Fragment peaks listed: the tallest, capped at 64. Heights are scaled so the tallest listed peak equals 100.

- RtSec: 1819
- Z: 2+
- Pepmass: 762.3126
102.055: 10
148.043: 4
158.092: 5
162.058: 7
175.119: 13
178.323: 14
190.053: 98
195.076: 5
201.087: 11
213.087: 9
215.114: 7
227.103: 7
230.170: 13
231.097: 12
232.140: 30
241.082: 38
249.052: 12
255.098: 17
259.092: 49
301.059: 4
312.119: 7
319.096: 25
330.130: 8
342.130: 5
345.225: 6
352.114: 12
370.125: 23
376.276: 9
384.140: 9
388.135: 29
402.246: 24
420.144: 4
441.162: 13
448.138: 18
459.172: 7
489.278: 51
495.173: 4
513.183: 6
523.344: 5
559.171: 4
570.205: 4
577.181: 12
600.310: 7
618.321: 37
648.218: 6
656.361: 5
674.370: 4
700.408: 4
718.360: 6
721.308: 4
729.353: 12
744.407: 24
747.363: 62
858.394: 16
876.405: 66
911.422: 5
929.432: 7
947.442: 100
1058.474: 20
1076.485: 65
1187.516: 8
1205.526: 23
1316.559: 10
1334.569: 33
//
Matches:
1. [+42.0106]-M[+15.9949]EEEAEEESGLGR (near certain, 99%)
Modifications: acetylation on the N-terminus and oxidation on M1; Formula: C59H94N16O29S; Theoretical neutral mass: 1522.6093 Da; Matched intensity: 85%; Source protein: Fibronectin type III and SPRY domain-containing protein 2 (Fsd2, Q8BZ52); Neutral mass: 1522.611 Da; Stretches of unproven order: none
Fragment matches: 102.055 -> E immonium, 158.092 -> y1-17, 162.058 -> a1, 175.119 -> y1, 190.053 -> b1, 201.087 -> int. EA, 215.114 -> y2-17, 231.097 -> int. EE-28, 232.140 -> y2, 241.082 -> int. EE-18, 255.098 -> b2-64, 259.092 -> int. EE, 312.119 -> int. EEA-18, 319.096 -> b2, 330.130 -> int. EEA, 345.225 -> y3, 370.125 -> int. EEE-18, 384.140 -> b3-64, 388.135 -> int. EEE, 402.246 -> y4, 420.144 -> a3, 448.138 -> b3, 459.172 -> int. EEEA, 489.278 -> y5, 513.183 -> b4-64, 559.171 -> b4-18, 577.181 -> b4, 600.310 -> y6-18, 618.321 -> y6, 648.218 -> b5, 729.353 -> y7-18, 747.363 -> y7, 858.394 -> y8-18, 876.405 -> y8, 929.432 -> y9-18, 947.442 -> y9, 1058.474 -> y10-18, 1076.485 -> y10, 1187.516 -> y11-18, 1205.526 -> y11, 1316.559 -> y12-18, 1334.569 -> y12

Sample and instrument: Derived from Mus musculus. Experimental condition: strain: C57BL/6J; material: quadriceps muscle; extract: TiO2 phosphopeptide enrichment (acetyl-lysine flow-through); sex: male; mixed groups: young, aged, aged + Corylin, pooled reference. Digested with trypsin. Acquired on Orbitrap Fusion Lumos.